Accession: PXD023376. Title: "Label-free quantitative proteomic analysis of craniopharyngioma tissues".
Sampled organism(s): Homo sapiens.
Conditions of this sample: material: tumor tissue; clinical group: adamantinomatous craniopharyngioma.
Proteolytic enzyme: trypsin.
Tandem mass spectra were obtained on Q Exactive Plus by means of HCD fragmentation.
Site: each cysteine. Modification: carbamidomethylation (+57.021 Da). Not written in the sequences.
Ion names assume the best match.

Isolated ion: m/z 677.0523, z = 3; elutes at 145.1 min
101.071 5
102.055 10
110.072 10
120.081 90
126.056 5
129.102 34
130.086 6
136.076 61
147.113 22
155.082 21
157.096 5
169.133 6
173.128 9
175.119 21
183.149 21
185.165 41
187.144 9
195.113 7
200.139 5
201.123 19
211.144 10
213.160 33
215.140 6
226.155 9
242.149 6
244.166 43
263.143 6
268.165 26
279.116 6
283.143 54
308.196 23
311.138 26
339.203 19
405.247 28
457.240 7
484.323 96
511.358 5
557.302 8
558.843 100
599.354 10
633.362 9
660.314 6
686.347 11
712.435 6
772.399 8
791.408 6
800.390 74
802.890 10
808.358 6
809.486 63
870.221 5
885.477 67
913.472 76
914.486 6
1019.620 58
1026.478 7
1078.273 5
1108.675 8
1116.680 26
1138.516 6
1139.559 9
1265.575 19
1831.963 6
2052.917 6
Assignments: 102.055: immonium E | 173.128: TV-CO internal | 175.119: y1 | 183.149: LP-CO internal | 185.165: VL-CO internal | 195.113: PP internal | 201.123: TV internal | 211.144: LP internal | 213.160: VL internal | 308.196: LPP internal | 405.247: y7++ | 457.240: b8++ | 484.323: y4 | 557.302: b5 | 558.843: y10++ | 599.354: y5 | 633.362: PPLPLD internal | 686.347: b6 | 712.435: y6 | 772.399: a7 | 800.390: b7 | 809.486: y7 | 885.477: a8 | 913.472: b8 | 1019.620: y9 | 1116.680: y10
Assignment: ARETVENLPPLPLDPVLR, probability 99%
Molecular formula: C91H153N25O27
Monoisotopic mass: 2028.1368 Da
Intensity explained: 59%
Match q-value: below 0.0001